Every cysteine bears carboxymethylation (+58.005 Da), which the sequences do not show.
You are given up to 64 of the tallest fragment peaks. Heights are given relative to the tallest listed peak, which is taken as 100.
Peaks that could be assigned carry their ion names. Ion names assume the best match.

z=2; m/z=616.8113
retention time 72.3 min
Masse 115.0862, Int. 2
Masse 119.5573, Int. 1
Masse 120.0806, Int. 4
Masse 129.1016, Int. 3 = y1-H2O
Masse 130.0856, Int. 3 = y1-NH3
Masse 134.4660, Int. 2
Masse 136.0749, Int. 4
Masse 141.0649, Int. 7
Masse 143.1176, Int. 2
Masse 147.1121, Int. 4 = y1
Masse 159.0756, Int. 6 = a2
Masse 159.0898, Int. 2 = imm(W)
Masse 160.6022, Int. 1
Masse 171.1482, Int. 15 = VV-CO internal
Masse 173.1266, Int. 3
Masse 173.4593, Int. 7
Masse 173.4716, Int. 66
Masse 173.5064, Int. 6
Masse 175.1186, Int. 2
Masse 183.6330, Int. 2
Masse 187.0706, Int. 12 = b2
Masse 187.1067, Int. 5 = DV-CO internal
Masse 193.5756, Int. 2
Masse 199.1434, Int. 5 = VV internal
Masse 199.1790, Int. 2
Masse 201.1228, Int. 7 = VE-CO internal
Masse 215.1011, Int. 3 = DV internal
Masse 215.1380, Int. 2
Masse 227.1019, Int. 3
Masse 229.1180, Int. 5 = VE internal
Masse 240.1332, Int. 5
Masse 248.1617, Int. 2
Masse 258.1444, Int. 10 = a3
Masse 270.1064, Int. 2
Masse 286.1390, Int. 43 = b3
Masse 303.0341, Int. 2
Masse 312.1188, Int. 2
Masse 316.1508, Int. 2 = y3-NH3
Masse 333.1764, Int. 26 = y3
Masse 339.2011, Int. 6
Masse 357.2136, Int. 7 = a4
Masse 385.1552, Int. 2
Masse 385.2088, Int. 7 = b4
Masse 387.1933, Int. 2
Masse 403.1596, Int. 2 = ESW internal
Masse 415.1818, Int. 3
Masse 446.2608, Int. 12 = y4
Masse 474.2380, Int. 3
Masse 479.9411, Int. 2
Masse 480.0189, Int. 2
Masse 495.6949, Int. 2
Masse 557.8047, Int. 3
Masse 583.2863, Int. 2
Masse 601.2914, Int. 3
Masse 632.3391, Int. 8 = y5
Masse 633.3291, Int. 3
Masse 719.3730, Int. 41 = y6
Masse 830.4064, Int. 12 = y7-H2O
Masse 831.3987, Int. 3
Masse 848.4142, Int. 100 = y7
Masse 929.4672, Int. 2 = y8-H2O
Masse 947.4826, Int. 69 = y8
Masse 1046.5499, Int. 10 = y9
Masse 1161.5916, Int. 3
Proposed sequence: ADVVESWIGEK - 0.99
Elemental formula: C55H85N13O19 | Error: -0.3 ppm | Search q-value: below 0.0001 | Observed mass: 1231.608 Da | Residues the ladder does not order: A1-D2, G9-E10

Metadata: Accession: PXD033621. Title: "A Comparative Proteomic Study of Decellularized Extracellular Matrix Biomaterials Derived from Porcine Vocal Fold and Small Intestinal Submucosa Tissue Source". Species sampled: Sus scrofa. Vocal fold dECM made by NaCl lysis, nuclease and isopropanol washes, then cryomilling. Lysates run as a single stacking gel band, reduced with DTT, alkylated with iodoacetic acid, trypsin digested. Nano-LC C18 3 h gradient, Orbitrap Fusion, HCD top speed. Experimental condition: material: vocal fold; treatment: native (not decellularized). The proteins were cleaved with trypsin. Spectrometer: Orbitrap Fusion.